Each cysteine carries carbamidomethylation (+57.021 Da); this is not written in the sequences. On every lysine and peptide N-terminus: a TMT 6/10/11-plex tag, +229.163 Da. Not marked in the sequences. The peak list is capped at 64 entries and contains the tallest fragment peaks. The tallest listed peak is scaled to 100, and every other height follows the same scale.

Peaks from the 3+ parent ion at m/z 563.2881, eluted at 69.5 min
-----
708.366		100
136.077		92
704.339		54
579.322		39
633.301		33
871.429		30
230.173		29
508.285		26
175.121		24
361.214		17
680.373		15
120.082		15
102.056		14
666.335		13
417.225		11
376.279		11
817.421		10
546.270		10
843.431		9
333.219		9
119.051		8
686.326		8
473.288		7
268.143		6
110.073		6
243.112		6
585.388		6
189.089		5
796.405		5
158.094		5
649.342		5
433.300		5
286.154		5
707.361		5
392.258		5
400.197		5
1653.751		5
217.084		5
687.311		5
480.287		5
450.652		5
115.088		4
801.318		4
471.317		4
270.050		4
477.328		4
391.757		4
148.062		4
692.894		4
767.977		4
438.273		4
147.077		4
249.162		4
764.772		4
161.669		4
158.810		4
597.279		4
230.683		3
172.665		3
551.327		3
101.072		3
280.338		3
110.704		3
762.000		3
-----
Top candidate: MFAEYLASENQR (confident, 99%)
PTMs: only the fixed ones | Elemental formula: C71[13C]4H115N18[15N]O23S | Intensity explained: 78% | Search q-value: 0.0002 | Precursor neutral mass: 1686.842 Da
Ions assigned:
y1 175.12
y3 417.23
y4 546.27
y5 633.30
y6 704.34
y7 817.42
b1 361.21
b2 508.29
b3 579.32
b4 708.37
b5 871.43
y1-17 158.09
y2-17 286.15
y3-17 400.20
y6-18 686.33
y6-17 687.31
a1 333.22
a2 480.29
a3 551.33
a4 680.37
a5 843.43
internal SE-28 189.09
internal SE 217.08
internal NQ 243.11
imm(Q) 101.07
imm(E) 102.06
imm(F) 120.08
imm(Y) 136.08
tag ion 230.17

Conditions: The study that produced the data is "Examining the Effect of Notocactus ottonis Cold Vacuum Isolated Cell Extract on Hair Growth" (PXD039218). Protein digestion was performed with trypsin. The instrument was Q Exactive, and the fragmentation method was HCD.